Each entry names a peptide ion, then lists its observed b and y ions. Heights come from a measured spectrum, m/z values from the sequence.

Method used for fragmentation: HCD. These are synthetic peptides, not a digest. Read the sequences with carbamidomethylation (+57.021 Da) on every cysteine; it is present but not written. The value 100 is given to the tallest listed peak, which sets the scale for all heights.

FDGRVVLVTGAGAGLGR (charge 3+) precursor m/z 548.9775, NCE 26
175.12 , 2 = y1
232.14 , 4 = y2
263.10 , 1 = b2
301.17 , 5 = y7 2+
329.69 , 4 = y8 2+
337.68 , 2 = b6 2+
345.22 , 5 = y3
380.21 , 20 = y9 2+
394.23 , 11 = b7 2+
402.25 , 42 = y4
443.76 , 8 = b8 2+
473.28 , 32 = y5
494.28 , 13 = b9 2+
522.80 , 10 = b10 2+
530.30 , 100 = y6
558.31 , 2 = b11 2+
575.29 , 2 = b5
586.82 , 6 = b12 2+
601.34 , 30 = y7
658.36 , 73 = y8
674.36 , 17 = b6
691.91 , 2 = y15 2+
749.43 , 2 = y16 2+
759.41 , 59 = y9
787.45 , 52 = b7
858.48 , 9 = y10
886.51 , 49 = b8
987.56 , 11 = b9
1044.58 , 9 = b10

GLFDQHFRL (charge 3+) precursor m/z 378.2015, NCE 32
132.10 , 3 = y1
171.11 , 16 = b2
286.67 , 38 = y4 2+
288.20 , 31 = y2
350.70 , 6 = y5 2+
408.21 , 33 = y6 2+
435.27 , 88 = y3
481.75 , 25 = y7 2+
572.33 , 100 = y4
700.39 , 49 = y5
815.42 , 44 = y6

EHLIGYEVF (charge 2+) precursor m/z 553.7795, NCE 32
166.09 , 100 = y1
265.15 , 19 = y2
267.11 , 30 = b2
380.19 , 57 = b3
493.28 , 21 = b4
550.30 , 22 = b5
713.36 , 46 = b6
842.40 , 81 = b7
941.47 , 16 = b8

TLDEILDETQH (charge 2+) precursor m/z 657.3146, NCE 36
156.08 , 100 = y1
215.14 , 98 = b2
284.14 , 25 = y2
330.17 , 75 = b3
385.18 , 51 = y3
459.21 , 27 = b4
514.23 , 22 = y4
572.29 , 27 = b5
629.25 , 42 = y5
742.34 , 81 = y6
855.42 , 33 = y7
1099.49 , 31 = y9

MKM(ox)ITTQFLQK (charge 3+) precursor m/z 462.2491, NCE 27
147.11 , 33 = y1
194.63 , 1 = y3 2+
260.14 , 9 = b2
268.17 , 7 = y4 2+
275.17 , 21 = y2
311.16 , 19 = b5 2+
332.19 , 5 = y5 2+
361.68 , 7 = b6 2+
382.72 , 6 = y6 2+
388.26 , 37 = y3
407.18 , 9 = b3
425.71 , 6 = b7 2+
499.25 , 5 = b8 2+
520.26 , 15 = b4
535.32 , 100 = y4
621.31 , 14 = b5
627.35 , 25 = y10 2+
663.38 , 44 = y5
722.36 , 7 = b6
764.43 , 40 = y6
850.42 , 7 = b7
865.48 , 8 = y7
997.48 , 4 = b8
1125.60 , 2 = y9

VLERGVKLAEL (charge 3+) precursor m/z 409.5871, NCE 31
132.10 , 26 = y1
213.16 , 10 = b2
261.14 , 4 = y2
332.18 , 4 = y3
443.28 , 5 = y8 2+
445.27 , 1 = y4
448.29 , 4 = b8 2+
483.81 , 4 = b9 2+
498.30 , 2 = b4
507.80 , 69 = y9 2+
548.33 , 4 = b10 2+
555.32 , 26 = b5
564.34 , 100 = y10 2+
573.36 , 6 = y5
654.39 , 8 = b6
672.43 , 2 = y6
729.45 , 1 = y7
782.49 , 6 = b7

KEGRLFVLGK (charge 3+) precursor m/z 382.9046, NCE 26
147.11 , 16 = y1
204.13 , 24 = y2
317.22 , 10 = y3
366.21 , 3 = b6 2+
415.75 , 7 = b7 2+
416.29 , 3 = y4
445.28 , 28 = y8 2+
472.29 , 4 = b8 2+
500.80 , 16 = b9 2+
509.81 , 100 = y9 2+
731.42 , 3 = b6
830.49 , 6 = b7

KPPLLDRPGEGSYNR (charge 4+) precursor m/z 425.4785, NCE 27
175.12 , 20 = y1
226.15 , 22 = b2
226.62 , 15 = y3 2+
270.13 , 8 = y4 2+
289.16 , 73 = y2
323.21 , 25 = b3
410.76 , 4 = b7 2+
436.29 , 76 = b4
440.20 , 3 = y8 2+
452.23 , 85 = y3
487.79 , 16 = b9 2+
491.92 , 2 = y13 3+
518.25 , 26 = y9 2+
524.27 , 3 = y14 3+
539.26 , 22 = y4
552.31 , 27 = b10 2+
575.77 , 100 = y10 2+
580.82 , 59 = b11 2+
596.28 , 21 = y5
624.34 , 28 = b12 2+
632.31 , 71 = y11 2+
688.85 , 6 = y12 2+
737.38 , 5 = y13 2+
879.40 , 4 = y8

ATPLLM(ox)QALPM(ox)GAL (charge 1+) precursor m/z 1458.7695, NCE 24
504.25 , 25 = y5
617.33 , 10 = y6
643.35 , 2 = b6
688.37 , 2 = y7
771.41 , 6 = b7
816.43 , 4 = y8
842.44 , 19 = b8
955.53 , 100 = b9
963.46 , 4 = y9
1052.58 , 1 = b10
1076.55 , 2 = y10
1199.62 , 4 = b11
1256.64 , 2 = b12
1286.68 , 14 = y12
1327.67 , 11 = b13

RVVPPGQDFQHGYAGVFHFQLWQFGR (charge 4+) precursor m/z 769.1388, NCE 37
175.12 , 57 = y1
226.65 , 15 = b4 2+
232.14 , 10 = y2
355.25 , 100 = b3
379.21 , 23 = y3
452.30 , 16 = b4
507.27 , 20 = y4
606.37 , 14 = b6
609.81 , 11 = y9 2+
631.33 , 24 = b11 2+
659.84 , 25 = b12 2+
665.00 , 10 = b18 3+
693.35 , 52 = y5
734.43 , 15 = b7
741.37 , 36 = b13 2+
756.71 , 9 = b20 3+
761.39 , 10 = y12 2+
776.89 , 15 = b14 2+
805.40 , 55 = b15 2+
806.43 , 63 = y6
849.46 , 52 = b8
854.93 , 33 = b16 2+
906.95 , 20 = y15 2+
928.47 , 15 = b17 2+
934.49 , 52 = y7
996.53 , 28 = b9
1081.56 , 60 = y8
1124.58 , 38 = b10
1218.62 , 25 = y9
1365.69 , 13 = y10

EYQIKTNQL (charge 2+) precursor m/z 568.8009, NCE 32
132.10 , 35 = y1
260.16 , 17 = y2
293.11 , 17 = b2
374.20 , 20 = y3
421.17 , 39 = b3
475.25 , 9 = y4
534.26 , 7 = b4
603.35 , 100 = y5
716.43 , 76 = y6
763.40 , 4 = b6
844.49 , 37 = y7
877.44 , 13 = b7
1005.50 , 4 = b8

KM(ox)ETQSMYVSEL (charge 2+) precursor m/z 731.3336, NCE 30
132.10 , 18 = y1
261.14 , 12 = y2
348.18 , 39 = y3
405.18 , 7 = b3
426.68 , 8 = b7 2+
447.24 , 6 = y4
506.23 , 6 = b4
508.21 , 22 = b8 2+
557.75 , 11 = b9 2+
601.27 , 11 = b10 2+
610.31 , 9 = y5
634.29 , 15 = b5
721.32 , 29 = b6
852.36 , 100 = b7
1015.42 , 81 = b8
1114.49 , 50 = b9
1201.52 , 13 = b10